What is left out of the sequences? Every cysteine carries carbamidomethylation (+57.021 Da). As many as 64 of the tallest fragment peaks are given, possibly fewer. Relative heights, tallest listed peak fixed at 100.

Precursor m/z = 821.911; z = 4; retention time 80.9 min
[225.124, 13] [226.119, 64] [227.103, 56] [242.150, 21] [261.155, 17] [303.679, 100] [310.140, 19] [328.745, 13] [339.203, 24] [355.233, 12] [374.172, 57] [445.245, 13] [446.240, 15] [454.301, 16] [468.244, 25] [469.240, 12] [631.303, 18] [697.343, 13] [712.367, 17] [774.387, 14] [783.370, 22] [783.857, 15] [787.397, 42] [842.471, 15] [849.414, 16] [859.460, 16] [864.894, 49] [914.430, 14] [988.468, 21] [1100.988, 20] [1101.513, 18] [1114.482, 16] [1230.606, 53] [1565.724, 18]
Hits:
* ALLGVYPQLEPEFVYGDYPHFHGHKENK (confidence 90%)
PTMs: none; Calculated mass: 3283.6091 Da; Share of listed intensity explained: 40%; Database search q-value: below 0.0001; Source protein: CRISPR-associated endonuclease Cas9 (cas9, Q8DTE3); Residues: 996-1023; Protein's organism: Streptococcus mutans; Residues the ladder does not order: A1-G4, Y6-Q8, L9-F13, G16-D17, P19-H22, G23-E26, N27-K28
What each peak is: [(261.155, "y2"), (712.367, "y6"), (1230.606, "y10"), (697.343, "y11++"), (1565.724, "y13"), (783.370, "y13++"), (864.894, "y14++"), (914.430, "y15++"), (355.233, "b4"), (454.301, "b5"), (842.471, "b8"), (339.203, "PQL internal"), (374.172, "PEF internal"), (468.244, "PQLE internal")]

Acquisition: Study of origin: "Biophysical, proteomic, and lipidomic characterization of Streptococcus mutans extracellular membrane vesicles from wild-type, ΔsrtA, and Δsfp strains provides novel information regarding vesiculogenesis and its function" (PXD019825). The sample was prepared from Streptococcus mutans serotype C. Experimental condition: material: cytoplasmic membrane; medium: Terleckyj defined medium; genotype: wild type. The peptides come from proteins digested with trypsin. Instrument used: Q Exactive HF.